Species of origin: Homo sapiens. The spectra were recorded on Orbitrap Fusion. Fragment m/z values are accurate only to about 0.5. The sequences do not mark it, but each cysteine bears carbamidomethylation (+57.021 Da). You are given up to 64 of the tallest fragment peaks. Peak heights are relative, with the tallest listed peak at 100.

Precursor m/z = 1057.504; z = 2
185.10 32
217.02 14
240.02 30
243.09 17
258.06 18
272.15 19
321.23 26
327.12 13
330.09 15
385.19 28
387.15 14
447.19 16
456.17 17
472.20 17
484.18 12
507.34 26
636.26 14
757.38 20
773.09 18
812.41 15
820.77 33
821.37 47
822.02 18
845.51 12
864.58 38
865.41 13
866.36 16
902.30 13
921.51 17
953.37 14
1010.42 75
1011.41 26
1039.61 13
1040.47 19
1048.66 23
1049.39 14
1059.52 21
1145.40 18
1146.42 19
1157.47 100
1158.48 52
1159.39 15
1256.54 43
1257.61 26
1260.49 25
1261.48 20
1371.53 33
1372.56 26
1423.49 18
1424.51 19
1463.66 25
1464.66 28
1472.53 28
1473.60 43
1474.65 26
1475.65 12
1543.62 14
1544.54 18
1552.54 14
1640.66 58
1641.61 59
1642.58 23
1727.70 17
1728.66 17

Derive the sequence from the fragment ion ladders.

The precursor ion (m/z 1057.504, charge 2+) has a neutral mass of 2112.993 Da.

The y-ion series, read from the C-terminus, with a start of 19.018 (water plus a proton):
y 185.10: +166.08 = a stretch that the mass alone does not identify
y 321.23: +136.13 = a stretch that the mass alone does not identify
y 507.34: +186.11 = possibly W, or A + D, or E + G, or S + V
y 636.26: +128.92 = E
y 866.36: +230.10 = possibly D + D, or E + T, or M + V
y 953.37: +87.01 = S
y 1010.42: +57.05 = G
y 1157.47: +147.05 = F
y 1256.54: +99.07 = V
y 1371.53: +114.99 = D
y 1472.53: +101.00 = T
y 1543.62: +71.09 = A
y 1640.66: +97.04 = P
y 1727.70: +87.04 = S
Spacing between the final y ion and MH+: 386.30 = a stretch that the mass alone does not identify

Beginning at a proton (1.007), read the b ions from the N-terminus:
b 258.06: +257.05 = possibly A + W, or C(+57.02) + P, or E + K/Q, or R + T
b 387.15: +129.09 = E

Putting the steps together: [gap 257.05]ESPATDVFGS[gap 230.10]E[gap 186.11][gap 136.13][gap 166.08]. This is not a full sequence.

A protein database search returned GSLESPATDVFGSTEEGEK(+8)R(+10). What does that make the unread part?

257.05 = GSL (calculated 257.138)
230.10 = TE (calculated 230.090)
186.11 = GE (calculated 186.064)
136.13 = K(+8) (calculated 136.109)
166.08 = R(+10) (calculated 166.109)
The peptide's calculated mass is 2112.993 Da.

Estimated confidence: very strong, 99%
Explained peaks: y1 (185.10), b3-H2O (240.02), b3 (258.06), y2 (321.23), b4 (387.15), b5-H2O (456.17), y4 (507.34), y5 (636.26), y15++ (821.37), y16++ (864.58), y7 (866.36), y8 (953.37), y9 (1010.42), y9 isotope (1011.41), p-H2O++ (1048.66), y10 (1157.47), y10 isotope (1158.48), y11 (1256.54), y11 isotope (1257.61), y12 (1371.53), y12 isotope (1372.56), y13 (1472.53), y14 (1543.62), y15 (1640.66), y15 isotope (1641.61), y16 (1727.70), y16 isotope (1728.66)